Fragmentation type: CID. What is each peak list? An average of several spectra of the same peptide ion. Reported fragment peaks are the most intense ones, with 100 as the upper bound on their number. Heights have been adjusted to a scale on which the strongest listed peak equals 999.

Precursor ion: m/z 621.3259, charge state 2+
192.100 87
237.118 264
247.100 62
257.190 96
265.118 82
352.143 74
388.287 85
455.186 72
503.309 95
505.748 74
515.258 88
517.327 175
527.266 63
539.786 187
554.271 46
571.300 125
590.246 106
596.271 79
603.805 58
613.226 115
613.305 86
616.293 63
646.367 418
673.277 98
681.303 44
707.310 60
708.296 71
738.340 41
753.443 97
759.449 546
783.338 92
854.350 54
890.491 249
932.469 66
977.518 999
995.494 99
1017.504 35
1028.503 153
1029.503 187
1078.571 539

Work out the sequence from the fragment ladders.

A neutral mass of 1240.637 Da follows from the precursor at m/z 621.3259 with charge 2+.

y ladder from the C-terminus, baseline water + proton = 19.018:
y(n) 388.287: +369.269 = an open gap
y(n) 517.327: +129.040 = E
y(n) 646.367: +129.040 = E
y(n) 759.449: +113.082 = L/I
y(n) 890.491: +131.042 = M
y(n) 977.518: +87.027 = S
y(n) 1078.571: +101.053 = T
What remains between the final y ion and the whole peptide (MH+)? 163.07 = Y

b series read N-terminus first; origin at a proton (1.007):
b2 265.118: +264.111 = possibly T + Y
b3 352.143: +87.025 = S
b5 596.271: +244.128 = possibly F + P, or L/I + M
b7 854.350: +258.079 = a gap consistent with E + E
Gap from the last b ion to MH+ - H2O: 369.28 = an open gap

Putting the steps together: YTSMLEE[369.269 Da]. This is not a full sequence. Leu and Ile weigh the same, so both are written L.

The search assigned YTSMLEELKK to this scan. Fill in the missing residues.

369.269 = LKK (calculated 369.274)
The peptide's calculated mass is 1240.637 Da.

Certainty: almost certain
Fragment annotation: 388.287 (y3); 517.327 (y4); 646.367 (y5); 759.449 (y6); 890.491 (y7); 977.518 (y8); 1078.571 (y9); 539.786 (y9++); 265.118 (b2); 352.143 (b3); 596.271 (b5); 854.350 (b7); 257.190 (y2-H2O); 237.118 (a2)